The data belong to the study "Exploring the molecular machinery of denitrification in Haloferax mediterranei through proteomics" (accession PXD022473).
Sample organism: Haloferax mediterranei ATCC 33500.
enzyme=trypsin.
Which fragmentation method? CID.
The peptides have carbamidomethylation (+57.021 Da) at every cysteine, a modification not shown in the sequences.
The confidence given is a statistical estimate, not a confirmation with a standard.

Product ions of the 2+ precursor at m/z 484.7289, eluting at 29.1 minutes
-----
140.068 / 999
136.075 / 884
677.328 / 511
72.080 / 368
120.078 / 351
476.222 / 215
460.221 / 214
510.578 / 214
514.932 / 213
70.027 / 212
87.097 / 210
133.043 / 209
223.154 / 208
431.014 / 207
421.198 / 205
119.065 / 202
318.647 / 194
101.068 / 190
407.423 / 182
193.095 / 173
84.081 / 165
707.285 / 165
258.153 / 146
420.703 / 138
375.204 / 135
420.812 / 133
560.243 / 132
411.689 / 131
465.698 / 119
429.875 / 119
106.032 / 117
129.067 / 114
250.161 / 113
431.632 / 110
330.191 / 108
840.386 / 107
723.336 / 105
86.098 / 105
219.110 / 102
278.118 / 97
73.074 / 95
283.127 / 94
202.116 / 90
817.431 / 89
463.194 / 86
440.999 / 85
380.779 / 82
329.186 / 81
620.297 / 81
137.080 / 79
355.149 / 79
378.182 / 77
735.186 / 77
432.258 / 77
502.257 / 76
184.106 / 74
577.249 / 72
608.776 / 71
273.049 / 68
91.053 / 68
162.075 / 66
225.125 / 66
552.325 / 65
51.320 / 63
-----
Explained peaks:
mz,ion
620.297,y6
677.328,y7 +G
840.386,y8 +Y
420.703,y8^2
129.067,b2 +AG
411.689,y8-18^2
476.222,precursor-17^2
72.080,V immonium
84.081,K-17 immonium
136.075,Y immonium
137.080,Y immonium+i
Best match: AGYGGMDVAK (prob. 0.90)
Precursor error: -0.1 ppm
Explained intensity: 27%
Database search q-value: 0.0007
Neutral mass: 967.443 Da
Residues whose order the peaks leave open: A1-G2, G5-K10